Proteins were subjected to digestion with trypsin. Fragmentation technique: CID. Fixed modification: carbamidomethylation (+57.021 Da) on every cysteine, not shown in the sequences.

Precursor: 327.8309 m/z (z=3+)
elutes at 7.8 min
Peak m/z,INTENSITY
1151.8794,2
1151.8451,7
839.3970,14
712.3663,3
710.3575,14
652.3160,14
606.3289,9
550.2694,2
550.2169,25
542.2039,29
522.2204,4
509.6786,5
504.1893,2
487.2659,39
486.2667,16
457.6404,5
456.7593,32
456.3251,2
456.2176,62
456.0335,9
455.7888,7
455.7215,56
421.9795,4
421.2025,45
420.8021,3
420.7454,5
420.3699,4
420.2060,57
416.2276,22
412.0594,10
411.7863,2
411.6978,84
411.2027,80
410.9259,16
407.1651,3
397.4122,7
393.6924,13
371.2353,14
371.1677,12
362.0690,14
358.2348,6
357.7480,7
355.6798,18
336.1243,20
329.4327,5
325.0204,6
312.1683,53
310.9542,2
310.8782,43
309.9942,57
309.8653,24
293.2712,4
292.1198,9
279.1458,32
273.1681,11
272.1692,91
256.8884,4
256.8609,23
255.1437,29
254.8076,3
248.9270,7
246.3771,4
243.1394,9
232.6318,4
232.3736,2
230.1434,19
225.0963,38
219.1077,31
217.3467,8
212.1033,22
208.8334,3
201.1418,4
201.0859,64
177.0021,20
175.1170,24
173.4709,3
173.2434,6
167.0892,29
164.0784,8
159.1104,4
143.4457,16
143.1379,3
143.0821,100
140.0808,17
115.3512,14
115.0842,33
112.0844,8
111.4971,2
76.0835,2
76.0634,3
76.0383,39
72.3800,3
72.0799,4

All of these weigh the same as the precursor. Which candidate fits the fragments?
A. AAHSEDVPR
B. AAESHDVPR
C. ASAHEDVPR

Answer B: AAESHDVPR.

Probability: 99%
Labelled peaks: 175.1170 [y1 +R] | 272.1692 [y2 +P] | 371.2353 [y3 +V] | 486.2667 [y4 +D] | 312.1683 [y5++ +H] | 710.3575 [y6 +S] | 355.6798 [y6++] | 839.3970 [y7 +E] | 420.2060 [y7++] | 455.7215 [y8++ +A] | 143.0821 [b2 +AA] | 255.1437 [y2-NH3] | 411.2027 [y7-H2O++] | 411.6978 [y7-NH3++] | 72.0799 [imm(V)]